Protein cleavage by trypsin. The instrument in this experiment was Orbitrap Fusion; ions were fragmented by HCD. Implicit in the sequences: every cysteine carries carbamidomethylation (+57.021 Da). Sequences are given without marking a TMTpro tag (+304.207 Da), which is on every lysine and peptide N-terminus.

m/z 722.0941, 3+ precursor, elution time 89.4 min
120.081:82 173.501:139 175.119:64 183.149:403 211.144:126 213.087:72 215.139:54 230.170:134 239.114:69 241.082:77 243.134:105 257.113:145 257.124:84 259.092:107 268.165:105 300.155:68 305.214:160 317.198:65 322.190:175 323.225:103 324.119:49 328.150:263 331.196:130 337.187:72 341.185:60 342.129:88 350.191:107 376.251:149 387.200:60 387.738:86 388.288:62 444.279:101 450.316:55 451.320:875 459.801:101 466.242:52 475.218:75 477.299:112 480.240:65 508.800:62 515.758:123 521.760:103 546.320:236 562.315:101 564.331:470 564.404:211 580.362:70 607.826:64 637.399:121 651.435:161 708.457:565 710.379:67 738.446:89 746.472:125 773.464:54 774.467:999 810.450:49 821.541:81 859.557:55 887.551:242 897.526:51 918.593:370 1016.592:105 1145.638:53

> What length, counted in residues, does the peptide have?
The peptide has 15 residues.

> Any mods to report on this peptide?
The answer is no.

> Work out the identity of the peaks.
y1 +K at 451.320, y2 +I at 564.404, y3 +S at 651.435, y4 +G at 708.457, y5 +I at 821.541, y6 +P at 918.593, y6++ at 459.801, b1 +A at 376.251, b2 +T at 477.299, b3 +S at 564.331, b5 +PL at 774.467, b6 +I at 887.551, b7 +E at 1016.592, b8 +E at 1145.638, b3-H2O at 546.320, a5 at 746.472, a6 at 859.557, PL-CO internal at 183.149, PL internal at 211.144, IE-CO internal at 215.139, EE-H2O internal at 241.082, IE internal at 243.134, EE internal at 259.092, PIG internal at 268.165, ETP internal at 328.150, cleaved tag at 305.214

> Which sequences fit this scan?
ATSPLIEETPIGSIK [0.99]

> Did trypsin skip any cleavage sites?
None present.